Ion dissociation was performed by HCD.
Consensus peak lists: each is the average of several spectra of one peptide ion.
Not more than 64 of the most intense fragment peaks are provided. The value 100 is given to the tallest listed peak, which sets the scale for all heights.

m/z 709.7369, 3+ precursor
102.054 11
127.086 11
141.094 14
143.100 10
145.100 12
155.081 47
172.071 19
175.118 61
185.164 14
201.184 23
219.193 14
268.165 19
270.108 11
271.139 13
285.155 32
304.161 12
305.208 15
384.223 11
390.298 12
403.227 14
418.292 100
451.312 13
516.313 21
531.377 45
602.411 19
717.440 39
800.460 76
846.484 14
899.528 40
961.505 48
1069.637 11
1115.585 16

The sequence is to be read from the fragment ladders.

Since the precursor at m/z 709.7369 has charge 3+, its neutral mass is 2126.189 Da.

The y ladder begins at 19.018 (water plus a proton) and is read from the C-terminus:
y1 175.118: +156.100 = R
y2 304.161: +129.043 = E
y3 403.227: +99.066 = V
y4 516.313: +113.086 = L/I
y? 800.460: +284.147 = tentatively F + H, or Q + R, order unknown
y? 899.528: +99.068 = V
y? 1069.637: +170.109 = tentatively A + V, or G + L/I, order unknown
Final y -> MH+: 1057.56 = a stretch that the mass alone does not identify

b series read N-terminus first; origin at a proton (1.007):
b1 418.292: +417.285 = L/I with the terminal +304.21
b2 531.377: +113.085 = L/I
b3 602.411: +71.034 = A
b4 717.440: +115.029 = D
b5 846.484: +129.044 = E
b6 961.505: +115.021 = D
b8 1115.585: +154.080 = tentatively G + P, order unknown

Given the precursor mass, the b ion at 961.505 and the y ion at 1069.637 break bonds that are 97.06 apart: P
Given the precursor mass, the b ion at 1115.585 and the y ion at 1069.637 break bonds that are 57.02 apart: G
Given the precursor mass, the b ion at 1115.585 and the y ion at 899.528 break bonds that are 113.09 apart: L/I

Combined: [iTRAQ8plex]-LLADEDPGLV[gap 284.147]LVER. These steps give only the mass of each gap. L = Leu or Ile.

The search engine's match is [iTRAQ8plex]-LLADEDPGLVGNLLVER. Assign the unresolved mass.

284.147 = GNL (calculated 284.148)
The peptide's calculated mass is 2126.189 Da.

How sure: almost certain
Ion assignments: 175.12: y1, 304.16: y2, 403.23: y3, 516.31: y4, 800.46: y7, 899.53: y8, 1069.64: y10, 418.29: b1, 531.38: b2, 602.41: b3, 717.44: b4, 846.48: b5, 961.51: b6, 1115.59: b8, 390.30: a1, 127.09: int(PG-CO), 155.08: int(PG), 172.07: int(GN), 268.17: int(PGL), 270.11: int(DPG), 271.14: int(VGN), 285.16: int(GNL), 384.22: int(LVGN), 102.05: immonium E, 305.21: intact tag